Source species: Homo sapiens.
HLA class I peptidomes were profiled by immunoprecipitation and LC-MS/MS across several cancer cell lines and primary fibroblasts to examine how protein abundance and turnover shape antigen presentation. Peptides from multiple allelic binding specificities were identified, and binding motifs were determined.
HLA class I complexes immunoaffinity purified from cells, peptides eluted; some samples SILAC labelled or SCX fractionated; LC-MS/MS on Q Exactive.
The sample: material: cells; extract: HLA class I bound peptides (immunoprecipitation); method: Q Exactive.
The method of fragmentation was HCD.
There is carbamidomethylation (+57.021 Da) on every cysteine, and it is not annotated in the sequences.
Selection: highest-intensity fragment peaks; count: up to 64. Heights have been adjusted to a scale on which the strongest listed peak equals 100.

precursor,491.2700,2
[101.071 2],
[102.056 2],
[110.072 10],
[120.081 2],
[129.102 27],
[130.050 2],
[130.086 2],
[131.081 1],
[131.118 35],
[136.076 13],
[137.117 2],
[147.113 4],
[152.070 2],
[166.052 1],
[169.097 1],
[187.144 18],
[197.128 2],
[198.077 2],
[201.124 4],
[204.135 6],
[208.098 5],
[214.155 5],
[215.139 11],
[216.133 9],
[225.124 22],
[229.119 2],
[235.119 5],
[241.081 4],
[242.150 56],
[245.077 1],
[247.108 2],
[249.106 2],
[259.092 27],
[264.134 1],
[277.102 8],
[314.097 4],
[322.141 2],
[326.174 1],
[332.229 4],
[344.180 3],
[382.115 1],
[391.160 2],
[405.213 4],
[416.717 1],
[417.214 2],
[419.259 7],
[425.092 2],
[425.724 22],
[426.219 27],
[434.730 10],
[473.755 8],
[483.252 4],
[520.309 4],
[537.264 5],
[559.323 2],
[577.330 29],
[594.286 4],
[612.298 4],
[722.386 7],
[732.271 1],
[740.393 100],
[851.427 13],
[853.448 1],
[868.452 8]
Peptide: IQYGTSKGK (90%)
Mods: none; Molecular formula: C43H72N12O14; Cleavages seen: 8 of 8; Species: Homo sapiens; Observed mass: 980.525 Da
Marked peaks: 101.071: imm. Q; 129.102: y1-H2O; 130.086: y1-NH3; 136.076: imm. Y; 147.113: y1; 204.135: y2; 214.155: a2; 216.133: internal SK; 225.124: b2-NH3; 242.150: b2; 322.141: internal YGT; 332.229: y3; 405.213: b3; 419.259: y4; 425.724: y8-H2O++; 426.219: y8-NH3++; 434.730: y8++; 520.309: y5; 559.323: y6-H2O; 577.330: y6; 722.386: y7-H2O; 740.393: y7; 851.427: y8-NH3; 868.452: y8